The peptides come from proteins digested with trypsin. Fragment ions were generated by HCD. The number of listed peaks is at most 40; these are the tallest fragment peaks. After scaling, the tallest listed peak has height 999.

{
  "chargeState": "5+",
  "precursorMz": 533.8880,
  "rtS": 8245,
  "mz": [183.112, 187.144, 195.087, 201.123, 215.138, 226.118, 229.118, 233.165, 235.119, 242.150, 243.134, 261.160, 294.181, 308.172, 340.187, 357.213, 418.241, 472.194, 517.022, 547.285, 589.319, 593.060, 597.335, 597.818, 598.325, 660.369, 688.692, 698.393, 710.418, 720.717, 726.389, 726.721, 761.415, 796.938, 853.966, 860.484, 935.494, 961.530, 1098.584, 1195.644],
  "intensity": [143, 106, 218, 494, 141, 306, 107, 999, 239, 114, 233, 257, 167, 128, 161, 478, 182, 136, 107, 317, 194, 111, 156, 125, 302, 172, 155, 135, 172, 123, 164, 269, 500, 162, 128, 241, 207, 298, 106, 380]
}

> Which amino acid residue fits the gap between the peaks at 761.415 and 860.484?
For a gap of 99.069, the match is valine (V), with residue mass 99.068.

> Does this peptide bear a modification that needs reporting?
The answer is no.

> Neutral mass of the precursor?
Applying (m/z − 1.00728) × 5 yields 2664.404 Da.

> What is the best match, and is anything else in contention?
FLEVLGHYNPTAKPHTVTIEKDR
Confidence: 99%

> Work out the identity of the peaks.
[(183.11, "int(TV-H2O)"), (187.14, "int(TI-CO)"), (195.09, "int(GH)"), (201.12, "int(TV)"), (215.14, "int(TI)"), (229.12, "int(EV)"), (233.17, "a2"), (235.12, "int(PH)"), (243.13, "int(LE)"), (261.16, "b2"), (308.17, "int(LGH)"), (418.24, "y3"), (472.19, "int(GHYN)"), (547.29, "y4"), (589.32, "y10-H2O^2+"), (598.33, "y10^2+"), (660.37, "y5"), (688.69, "y18^3+"), (726.39, "y19^3+"), (726.72, "y19^3+ iso1"), (761.42, "y6"), (796.94, "y14^2+"), (853.97, "y15^2+"), (860.48, "y7"), (935.49, "y16^2+"), (961.53, "y8"), (1098.58, "y9"), (1195.64, "y10")]
Likely interfering peptide: LAGAGVQIPQI/2 at m/z 533.82, with b3 242.15, y3 357.21, b7 597.34, b8 710.42